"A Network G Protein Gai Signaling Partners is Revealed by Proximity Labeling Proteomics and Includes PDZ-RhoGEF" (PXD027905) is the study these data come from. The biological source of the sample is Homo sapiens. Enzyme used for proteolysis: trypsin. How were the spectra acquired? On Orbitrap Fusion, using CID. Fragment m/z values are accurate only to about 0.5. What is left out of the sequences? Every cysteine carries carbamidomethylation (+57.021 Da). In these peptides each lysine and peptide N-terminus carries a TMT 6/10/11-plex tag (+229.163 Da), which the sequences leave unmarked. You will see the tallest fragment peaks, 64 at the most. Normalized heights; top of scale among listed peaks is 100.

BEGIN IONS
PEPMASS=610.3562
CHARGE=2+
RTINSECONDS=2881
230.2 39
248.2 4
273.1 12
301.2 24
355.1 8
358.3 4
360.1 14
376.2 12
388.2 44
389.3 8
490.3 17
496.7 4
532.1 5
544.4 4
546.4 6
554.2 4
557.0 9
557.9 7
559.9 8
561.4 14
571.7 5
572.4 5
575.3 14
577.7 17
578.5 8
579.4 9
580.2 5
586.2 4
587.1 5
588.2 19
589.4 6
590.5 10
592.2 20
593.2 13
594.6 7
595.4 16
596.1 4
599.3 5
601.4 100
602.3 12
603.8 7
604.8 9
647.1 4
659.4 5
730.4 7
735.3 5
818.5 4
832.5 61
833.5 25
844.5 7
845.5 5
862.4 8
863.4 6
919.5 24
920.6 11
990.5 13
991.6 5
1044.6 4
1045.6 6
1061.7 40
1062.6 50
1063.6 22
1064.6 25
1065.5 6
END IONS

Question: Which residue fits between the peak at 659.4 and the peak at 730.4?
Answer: The gap is 71.0, which matches alanine (A), residue mass 71.0.

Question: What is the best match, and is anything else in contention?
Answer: ASPSSANK
Confidence in the match: secure

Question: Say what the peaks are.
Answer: 376.2 = y1 | 490.3 = y2 | 561.4 = y3 | 832.5 = y6 | 919.5 = y7 | 301.2 = b1 | 388.2 = b2 | 572.4 = b4 | 659.4 = b5 | 730.4 = b6 | 844.5 = b7 | 358.3 = y1-H2O | 273.1 = a1 | 360.1 = a2 | 601.4 = precursor-H2O^2+ | 389.3 = b2 isotope | 833.5 = y6 isotope | 845.5 = b7 isotope | 920.6 = y7 isotope

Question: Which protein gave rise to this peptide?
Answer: Zinc finger protein 609 (ZNF609, O15014), residues 432 to 439.

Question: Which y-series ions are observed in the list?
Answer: y1, y2, y3, y6 and y7.